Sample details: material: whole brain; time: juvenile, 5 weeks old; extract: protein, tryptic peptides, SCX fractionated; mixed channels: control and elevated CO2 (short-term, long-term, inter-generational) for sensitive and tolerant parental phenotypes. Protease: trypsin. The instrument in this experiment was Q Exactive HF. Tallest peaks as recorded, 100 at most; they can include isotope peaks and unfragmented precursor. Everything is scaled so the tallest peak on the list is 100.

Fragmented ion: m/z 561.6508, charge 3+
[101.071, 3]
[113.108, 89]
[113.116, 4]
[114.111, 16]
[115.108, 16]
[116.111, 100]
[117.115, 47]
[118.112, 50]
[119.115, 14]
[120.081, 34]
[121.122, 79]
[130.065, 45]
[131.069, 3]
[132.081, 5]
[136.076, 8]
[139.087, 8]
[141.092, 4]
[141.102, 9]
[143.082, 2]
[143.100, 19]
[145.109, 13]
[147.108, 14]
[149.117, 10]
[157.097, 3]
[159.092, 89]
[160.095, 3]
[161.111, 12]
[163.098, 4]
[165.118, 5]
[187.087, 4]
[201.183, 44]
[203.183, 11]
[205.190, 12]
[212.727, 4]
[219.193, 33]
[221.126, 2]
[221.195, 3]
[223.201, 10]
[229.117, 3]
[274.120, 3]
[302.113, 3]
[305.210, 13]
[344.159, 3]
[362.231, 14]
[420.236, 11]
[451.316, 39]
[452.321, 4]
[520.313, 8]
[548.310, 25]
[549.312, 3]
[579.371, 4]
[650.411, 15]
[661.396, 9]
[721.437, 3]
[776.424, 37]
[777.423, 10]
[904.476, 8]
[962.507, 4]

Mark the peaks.
imm. Q at 101.07, tag reporter at 113.11, tag reporter at 113.12, tag reporter at 114.11, tag reporter at 115.11, tag reporter at 116.11, tag reporter at 117.12, tag reporter at 118.11, tag reporter at 119.12, tag reporter at 121.12, internal AA at 143.08, imm. W at 159.09, imm. W M+1 at 160.10, internal ID at 229.12, internal DW-CO at 274.12, internal DW at 302.11, intact tag at 305.21, b1 at 362.23, y1 at 451.32, y1 M+1 at 452.32, a2 at 520.31, b2 at 548.31, b2 M+1 at 549.31, y2 at 579.37, y3 at 650.41, b3 at 661.40, y4 at 721.44, b4 at 776.42, b4 M+1 at 777.42, b5 at 962.51

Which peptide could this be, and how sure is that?
#1 (itraq8)-GWIDWAAQK(itraq8) (high)

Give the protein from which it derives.
Protein NDRG2 (A0A3Q1EL78), residues 177 to 185 (other genes whose proteins hold it: 1).

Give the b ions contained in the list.
b1, b2, b3, b4 and b5.